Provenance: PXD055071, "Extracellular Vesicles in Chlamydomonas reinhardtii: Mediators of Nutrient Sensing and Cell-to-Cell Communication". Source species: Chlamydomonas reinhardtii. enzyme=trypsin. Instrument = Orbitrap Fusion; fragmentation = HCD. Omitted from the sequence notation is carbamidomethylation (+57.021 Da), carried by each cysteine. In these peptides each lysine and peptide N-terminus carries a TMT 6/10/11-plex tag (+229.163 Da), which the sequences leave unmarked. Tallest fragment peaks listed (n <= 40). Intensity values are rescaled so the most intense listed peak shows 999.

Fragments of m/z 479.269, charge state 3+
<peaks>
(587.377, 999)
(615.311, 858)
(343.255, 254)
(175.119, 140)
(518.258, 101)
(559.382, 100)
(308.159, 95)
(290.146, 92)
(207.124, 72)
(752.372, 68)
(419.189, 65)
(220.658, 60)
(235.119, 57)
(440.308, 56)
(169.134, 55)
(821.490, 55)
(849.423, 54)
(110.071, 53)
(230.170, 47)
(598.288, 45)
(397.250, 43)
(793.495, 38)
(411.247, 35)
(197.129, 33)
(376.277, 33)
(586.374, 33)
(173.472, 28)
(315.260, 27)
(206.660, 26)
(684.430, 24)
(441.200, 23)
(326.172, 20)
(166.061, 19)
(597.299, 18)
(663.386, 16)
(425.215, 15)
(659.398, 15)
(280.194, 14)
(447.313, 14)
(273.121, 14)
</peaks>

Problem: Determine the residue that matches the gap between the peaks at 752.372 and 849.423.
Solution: Delta = 97.051; match: proline (P) (residue mass 97.053).

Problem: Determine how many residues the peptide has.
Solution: Residue count: 10.

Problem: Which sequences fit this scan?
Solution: LPFPHPVEDR (99%)

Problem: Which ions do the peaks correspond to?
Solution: 175.119 (y1), 290.146 (y2), 419.189 (y3), 518.258 (y4), 615.311 (y5), 308.159 (y5²⁺), 752.372 (y6), 849.423 (y7), 425.215 (y7²⁺), 343.255 (b1), 440.308 (b2), 587.377 (b3), 684.430 (b4), 821.490 (b5), 411.247 (b5²⁺), 273.121 (y2-NH3), 597.299 (y5-H2O), 598.288 (y5-NH3), 315.260 (a1), 559.382 (a3), 793.495 (a5), 169.134 (PV-CO internal), 197.129 (PV internal), 207.124 (PH-CO internal), 235.119 (PH internal), 326.172 (PVE internal), 441.200 (PVED internal), 110.071 (imm H), 230.170 (cleaved tag)